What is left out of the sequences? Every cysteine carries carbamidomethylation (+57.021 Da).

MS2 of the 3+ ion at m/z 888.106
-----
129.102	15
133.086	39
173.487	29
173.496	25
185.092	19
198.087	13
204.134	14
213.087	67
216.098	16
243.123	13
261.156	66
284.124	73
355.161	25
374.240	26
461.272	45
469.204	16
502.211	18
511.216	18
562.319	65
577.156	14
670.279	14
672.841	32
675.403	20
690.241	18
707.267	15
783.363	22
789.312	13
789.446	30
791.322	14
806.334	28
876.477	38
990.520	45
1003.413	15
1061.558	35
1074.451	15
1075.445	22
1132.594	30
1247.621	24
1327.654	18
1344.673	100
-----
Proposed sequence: NGDSGM(+31.99)LVNTALLPDAANSNITSIGGK
Posterior probability: 80%
Precursor neutral mass: 2661.296 Da
Peak identities: y1-H2O 129.102; internal PD-CO 185.092; internal NT-H2O 198.087; y2 204.134; internal PD 213.087; internal NT 216.098; y3 261.156; internal PDA 284.124; internal PDAA 355.161; y4 374.240; y5 461.272; internal PDAAN 469.204; y6 562.319; b6-NH3 577.156; y14²⁺ 672.841; y7 675.403; b7-NH3 690.241; b7 707.267; b8-NH3 789.312; y8 789.446; b8 806.334; y9 876.477; y10 990.520; b10-H2O 1003.413; y11 1061.558; b11-H2O 1074.451; b11-NH3 1075.445; y12 1132.594; y13 1247.621; y14-NH3 1327.654; y14 1344.673

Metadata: Digestion: trypsin. Tandem mass spectra were obtained on Orbitrap Fusion by means of HCD fragmentation.